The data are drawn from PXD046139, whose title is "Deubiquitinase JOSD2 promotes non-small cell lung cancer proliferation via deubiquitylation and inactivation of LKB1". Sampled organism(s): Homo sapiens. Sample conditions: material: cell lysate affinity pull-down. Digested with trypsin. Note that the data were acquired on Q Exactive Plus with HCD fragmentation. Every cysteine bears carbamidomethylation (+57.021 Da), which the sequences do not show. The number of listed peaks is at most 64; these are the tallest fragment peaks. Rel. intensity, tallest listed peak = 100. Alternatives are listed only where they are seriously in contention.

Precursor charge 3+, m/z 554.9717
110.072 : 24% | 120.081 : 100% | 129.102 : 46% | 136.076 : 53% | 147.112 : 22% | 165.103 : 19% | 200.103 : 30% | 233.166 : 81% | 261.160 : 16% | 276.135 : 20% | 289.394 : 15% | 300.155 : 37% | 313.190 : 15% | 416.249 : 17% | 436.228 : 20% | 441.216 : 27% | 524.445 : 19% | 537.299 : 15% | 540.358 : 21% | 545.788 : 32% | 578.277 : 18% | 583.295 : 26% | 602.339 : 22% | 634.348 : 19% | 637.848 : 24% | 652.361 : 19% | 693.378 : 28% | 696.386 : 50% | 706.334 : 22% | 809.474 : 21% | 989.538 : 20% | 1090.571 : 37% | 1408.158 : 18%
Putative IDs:
#1 IFQAITGLIQHYMK (0.99)
Modifications: none
Molecular formula: C78H123N19O19S
Calculated mass: 1661.8963 Da
Precursor mass error: -1.8 ppm
Explained intensity: 65%
Backbone bonds with an ion: 10 of 13
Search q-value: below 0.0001
Protein's organism: Homo sapiens
Peak labels: 147.112 -> y1 | 441.216 -> y3 | 578.277 -> y4 | 706.334 -> y5 | 989.538 -> y8 | 1090.571 -> y9 | 545.788 -> y9^2 | 602.339 -> y10^2 | 637.848 -> y11^2 | 261.160 -> b2 | 693.378 -> b12^2 | 129.102 -> y1-18 | 233.166 -> a2 | 200.103 -> int(QA) | 276.135 -> int(FQ) | 110.072 -> imm. H | 120.081 -> imm. F | 136.076 -> imm. Y